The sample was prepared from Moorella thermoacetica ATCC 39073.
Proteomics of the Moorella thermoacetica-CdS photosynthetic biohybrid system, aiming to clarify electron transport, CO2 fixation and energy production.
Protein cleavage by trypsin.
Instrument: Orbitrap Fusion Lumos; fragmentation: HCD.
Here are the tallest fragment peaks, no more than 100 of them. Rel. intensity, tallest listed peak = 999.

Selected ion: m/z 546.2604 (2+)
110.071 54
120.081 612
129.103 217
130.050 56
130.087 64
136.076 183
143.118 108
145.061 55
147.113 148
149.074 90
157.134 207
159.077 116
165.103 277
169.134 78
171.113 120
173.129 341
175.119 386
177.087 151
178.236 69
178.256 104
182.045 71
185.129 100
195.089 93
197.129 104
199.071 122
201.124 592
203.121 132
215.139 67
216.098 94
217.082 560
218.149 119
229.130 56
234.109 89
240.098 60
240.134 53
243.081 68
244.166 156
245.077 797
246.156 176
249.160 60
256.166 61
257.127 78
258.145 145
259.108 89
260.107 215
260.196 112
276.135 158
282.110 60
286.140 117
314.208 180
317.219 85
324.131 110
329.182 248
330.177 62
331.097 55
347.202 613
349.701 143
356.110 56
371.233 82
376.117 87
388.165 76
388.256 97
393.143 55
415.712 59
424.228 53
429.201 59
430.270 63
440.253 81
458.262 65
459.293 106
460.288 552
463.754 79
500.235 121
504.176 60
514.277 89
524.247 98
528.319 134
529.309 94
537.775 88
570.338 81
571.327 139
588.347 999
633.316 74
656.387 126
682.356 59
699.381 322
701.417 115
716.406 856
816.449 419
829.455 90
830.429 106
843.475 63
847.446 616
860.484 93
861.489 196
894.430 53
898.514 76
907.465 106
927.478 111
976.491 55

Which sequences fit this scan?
{"N[Deamidated]EMQQITAR": 0.99}

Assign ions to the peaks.
588.35 y5+, 716.41 y6+, 245.08 b2+, 847.45 y7+, 347.20 y3+, 217.08 a2+, 460.29 y4+, 175.12 y1+, 699.38 y6-NH3+, 260.11 internal MQ, 246.16 y2+, 349.70 y6-H2O++, 197.13 internal IT-H2O, 376.12 b3+, 570.34 y5-H2O+, 257.13 internal QQ, 388.17 internal MQQ, 215.14 internal IT, 330.18 y3-NH3+, 504.18 b4+, 415.71 y7-NH3++, 229.13 y2-NH3+, 976.49 y8+, 424.23 y7++